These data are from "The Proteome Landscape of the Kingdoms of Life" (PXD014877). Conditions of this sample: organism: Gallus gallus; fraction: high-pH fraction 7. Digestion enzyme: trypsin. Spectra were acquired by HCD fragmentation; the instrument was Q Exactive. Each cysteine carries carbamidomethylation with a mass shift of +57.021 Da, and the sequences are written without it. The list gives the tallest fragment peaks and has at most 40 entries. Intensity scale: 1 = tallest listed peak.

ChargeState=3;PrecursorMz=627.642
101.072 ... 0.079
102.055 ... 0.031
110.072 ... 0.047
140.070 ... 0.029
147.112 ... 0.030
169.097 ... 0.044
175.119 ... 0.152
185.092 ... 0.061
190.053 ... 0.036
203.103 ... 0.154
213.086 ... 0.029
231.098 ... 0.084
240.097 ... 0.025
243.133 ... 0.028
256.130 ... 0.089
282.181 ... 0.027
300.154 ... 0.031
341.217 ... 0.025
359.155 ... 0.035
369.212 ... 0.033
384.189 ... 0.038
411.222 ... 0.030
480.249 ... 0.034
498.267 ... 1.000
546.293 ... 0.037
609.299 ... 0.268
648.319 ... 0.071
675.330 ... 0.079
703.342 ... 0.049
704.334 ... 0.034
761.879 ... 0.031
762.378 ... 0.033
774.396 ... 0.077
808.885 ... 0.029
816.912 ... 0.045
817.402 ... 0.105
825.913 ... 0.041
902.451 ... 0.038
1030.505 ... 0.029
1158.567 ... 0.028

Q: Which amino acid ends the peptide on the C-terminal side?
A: Arginine [R].

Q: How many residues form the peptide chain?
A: 15 amino acid residues.

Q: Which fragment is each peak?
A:
203.103	a2
175.119	y1
817.402	y13-NH3^2
231.098	b2
101.072	immonium Q
675.330	y5
774.396	y6
648.319	y10^2
703.342	y11-H2O^2
110.072	immonium H
816.912	y13-H2O^2
825.913	y13^2
902.451	y7
546.293	y4
359.155	b3
762.378	y12^2 isotope
102.055	immonium E
761.879	y12^2
213.086	b2-H2O
1030.505	y8
1158.567	y9

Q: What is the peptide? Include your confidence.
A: TEQVQHQQQVEELER (high, 99%)

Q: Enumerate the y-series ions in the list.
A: y1, y4, y5, y6, y7, y8, y9, y10, y12 and y13.

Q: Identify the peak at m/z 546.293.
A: m/z 546.293 is y4: the last 4 residues (ELER), charge 1+.